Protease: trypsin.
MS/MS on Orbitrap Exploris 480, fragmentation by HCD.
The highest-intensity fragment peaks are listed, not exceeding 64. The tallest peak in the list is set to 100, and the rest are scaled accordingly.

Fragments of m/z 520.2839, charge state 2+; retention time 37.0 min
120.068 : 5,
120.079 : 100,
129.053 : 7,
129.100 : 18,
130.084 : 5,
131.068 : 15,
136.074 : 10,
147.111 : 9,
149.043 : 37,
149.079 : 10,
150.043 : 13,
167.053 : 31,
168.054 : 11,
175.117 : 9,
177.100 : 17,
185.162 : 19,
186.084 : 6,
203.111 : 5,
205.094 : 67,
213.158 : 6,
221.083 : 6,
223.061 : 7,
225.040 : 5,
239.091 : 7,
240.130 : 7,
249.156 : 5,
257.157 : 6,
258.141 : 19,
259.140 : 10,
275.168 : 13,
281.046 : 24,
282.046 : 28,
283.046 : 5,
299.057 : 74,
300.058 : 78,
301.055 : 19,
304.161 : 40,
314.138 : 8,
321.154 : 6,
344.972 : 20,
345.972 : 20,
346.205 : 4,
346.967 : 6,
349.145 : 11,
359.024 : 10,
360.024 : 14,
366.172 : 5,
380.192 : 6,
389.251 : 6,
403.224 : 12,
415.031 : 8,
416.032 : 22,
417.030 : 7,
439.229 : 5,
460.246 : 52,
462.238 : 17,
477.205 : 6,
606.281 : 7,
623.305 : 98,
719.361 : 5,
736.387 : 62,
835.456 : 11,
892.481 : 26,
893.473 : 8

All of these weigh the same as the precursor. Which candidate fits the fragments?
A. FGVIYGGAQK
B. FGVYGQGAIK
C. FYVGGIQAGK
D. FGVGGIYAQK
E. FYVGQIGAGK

Option A. Matched b and y fragment ions: 11 for A, 6 for B, 4 for C, 8 for D and 3 for E.

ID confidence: high, 99%
Peak identities: 120.079 = immonium F; 129.100 = y1-H2O; 130.084 = y1-NH3; 136.074 = immonium Y; 147.111 = y1; 177.100 = a2; 185.162 = internal VI-CO; 186.084 = internal GGA; 205.094 = b2; 213.158 = internal VI; 257.157 = y2-H2O; 258.141 = y2-NH3; 275.168 = y2; 304.161 = b3; 314.138 = internal GGAQ; 346.205 = y3; 349.145 = internal YGGA; 403.224 = y4; 460.246 = y5; 606.281 = y6-NH3; 623.305 = y6; 719.361 = y7-NH3; 736.387 = y7; 835.456 = y8; 892.481 = y9